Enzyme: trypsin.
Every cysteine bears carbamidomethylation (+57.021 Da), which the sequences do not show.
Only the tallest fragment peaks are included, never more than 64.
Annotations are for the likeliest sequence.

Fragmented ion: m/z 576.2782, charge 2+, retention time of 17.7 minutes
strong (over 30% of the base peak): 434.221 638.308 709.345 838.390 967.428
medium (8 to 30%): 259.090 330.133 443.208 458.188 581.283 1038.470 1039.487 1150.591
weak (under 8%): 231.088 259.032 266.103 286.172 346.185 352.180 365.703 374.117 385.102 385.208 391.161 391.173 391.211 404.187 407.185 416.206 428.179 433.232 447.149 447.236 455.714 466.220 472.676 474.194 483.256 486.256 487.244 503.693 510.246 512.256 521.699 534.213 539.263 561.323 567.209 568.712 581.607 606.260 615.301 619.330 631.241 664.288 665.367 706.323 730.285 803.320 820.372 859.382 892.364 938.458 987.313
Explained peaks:
434.221  y4+
581.283  y5+ +F
638.308  y6+ +G
709.345  y7+ +A
838.390  y8+ +E
967.428  y9+ +E
1038.470  y10+ +A
443.208  b4+
416.206  y4-H2O+
820.372  y8-H2O+
286.172  a3+
259.090  internal EE
Likeliest peptide: LAEEAGFDATK - 99%
Molecular formula: C50H78N12O19
Monoisotopic mass: 1150.5506 Da
Error: -7.6 ppm
Bond coverage: 7 of 10
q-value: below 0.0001
Measured neutral mass: 1150.542 Da
Order taken from the database: D8-K11